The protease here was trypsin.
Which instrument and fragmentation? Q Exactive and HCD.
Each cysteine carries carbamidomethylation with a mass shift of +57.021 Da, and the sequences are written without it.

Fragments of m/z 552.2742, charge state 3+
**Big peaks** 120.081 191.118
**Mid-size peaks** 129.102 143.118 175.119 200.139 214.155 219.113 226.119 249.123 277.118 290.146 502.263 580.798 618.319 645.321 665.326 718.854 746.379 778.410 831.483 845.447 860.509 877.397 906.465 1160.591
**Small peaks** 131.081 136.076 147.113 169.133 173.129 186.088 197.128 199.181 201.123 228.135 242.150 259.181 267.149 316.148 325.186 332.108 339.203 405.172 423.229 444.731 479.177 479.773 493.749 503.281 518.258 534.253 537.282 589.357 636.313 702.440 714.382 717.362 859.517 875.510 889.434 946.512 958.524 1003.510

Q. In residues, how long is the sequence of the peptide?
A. Number of residues: 14.

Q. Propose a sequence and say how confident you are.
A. AFFESDIVQDEAKR (prob. 0.99)

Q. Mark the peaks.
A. 120.081 (F immonium); 175.119 (y1); 191.118 (a2); 200.139 (int. AK); 219.113 (b2); 228.135 (int. VQ); 249.123 (int. FE-CO); 277.118 (int. FE); 316.148 (int. SDI); 332.108 (int. ESD); 423.229 (y7 2+); 479.177 (int. FESD); 479.773 (y8 2+); 537.282 (y9 2+); 580.798 (y10 2+); 618.319 (y5); 636.313 (y11-H2O 2+); 645.321 (y11 2+); 718.854 (y12 2+); 746.379 (y6); 845.447 (y7); 958.524 (y8); 1160.591 (y10)

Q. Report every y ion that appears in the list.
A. y1, y5, y6, y7, y8, y9, y10, y11 and y12.

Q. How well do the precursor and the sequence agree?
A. A theoretical m/z of 552.2739 puts the error at +0.6 ppm.

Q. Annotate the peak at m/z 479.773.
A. At m/z 479.773: y8 2+, corresponding to the last 8 residues (IVQDEAKR), charge 2+.

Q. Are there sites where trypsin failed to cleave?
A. Yes: after K13 (1 in all).